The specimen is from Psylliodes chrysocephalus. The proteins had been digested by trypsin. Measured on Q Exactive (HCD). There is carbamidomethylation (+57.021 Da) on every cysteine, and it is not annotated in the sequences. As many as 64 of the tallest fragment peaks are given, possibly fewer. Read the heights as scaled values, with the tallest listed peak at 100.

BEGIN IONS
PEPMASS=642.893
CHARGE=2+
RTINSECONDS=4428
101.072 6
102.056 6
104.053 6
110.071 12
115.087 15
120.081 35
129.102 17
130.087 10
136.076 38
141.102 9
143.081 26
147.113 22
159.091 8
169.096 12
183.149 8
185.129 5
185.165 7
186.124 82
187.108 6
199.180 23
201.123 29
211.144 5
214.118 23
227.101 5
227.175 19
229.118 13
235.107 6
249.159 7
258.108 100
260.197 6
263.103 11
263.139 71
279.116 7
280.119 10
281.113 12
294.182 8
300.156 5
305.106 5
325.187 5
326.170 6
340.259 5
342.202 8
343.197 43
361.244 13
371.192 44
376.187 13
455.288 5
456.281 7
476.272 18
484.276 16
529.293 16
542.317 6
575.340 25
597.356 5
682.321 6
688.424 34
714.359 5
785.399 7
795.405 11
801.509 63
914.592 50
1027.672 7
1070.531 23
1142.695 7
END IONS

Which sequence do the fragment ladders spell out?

Precursor: m/z 642.893; charge: 2+; neutral mass: 1283.771 Da.

y-ion ladder, read starting at the C-terminus, from H2O plus a proton (19.018):
y1 147.113: +128.095 = K
y2 260.197: +113.084 = L/I
y3 361.244: +101.047 = T
y4 476.272: +115.028 = D
y5 575.340: +99.068 = V
y6 688.424: +113.084 = L/I
y7 801.509: +113.085 = L/I
y8 914.592: +113.083 = L/I
y9 1027.672: +113.080 = L/I
y10 1142.695: +115.023 = D
From the final y ion to the whole peptide (MH+): 142.08 = a gap consistent with A + A

b series (read from the N-terminus; start 1.007, a proton):
b2 143.081: +142.074 = a gap consistent with A + A
b3 258.108: +115.027 = D
b4 371.192: +113.084 = L/I
b5 484.276: +113.084 = L/I
b6 597.356: +113.080 = L/I

These singly charged ions give only part of the sequence: [142.074 Da]DLLLLVDTLK. Each L may be isoleucine.

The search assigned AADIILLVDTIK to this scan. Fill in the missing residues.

142.074: AA, 142.074 by calculation
The whole peptide comes to 1283.770 Da, against 1283.771 measured.

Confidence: 99%
What each peak is:
| m/z | ion |
|---|---|
| 115.087 | a2 |
| 129.102 | y1-H2O |
| 130.087 | y1-NH3 |
| 143.081 | b2 |
| 147.113 | y1 |
| 199.180 | int II-CO |
| 201.123 | int DI-CO |
| 227.175 | int II |
| 229.118 | int DI |
| 258.108 | b3 |
| 260.197 | y2 |
| 300.156 | int ADI |
| 340.259 | int IIL |
| 342.202 | int DII |
| 343.197 | a4 |
| 361.244 | y3 |
| 371.192 | b4 |
| 455.288 | int DIIL |
| 456.281 | a5 |
| 476.272 | y4 |
| 484.276 | b5 |
| 575.340 | y5 |
| 597.356 | b6 |
| 688.424 | y6 |
| 801.509 | y7 |
| 914.592 | y8 |
| 1027.672 | y9 |
| 1142.695 | y10 |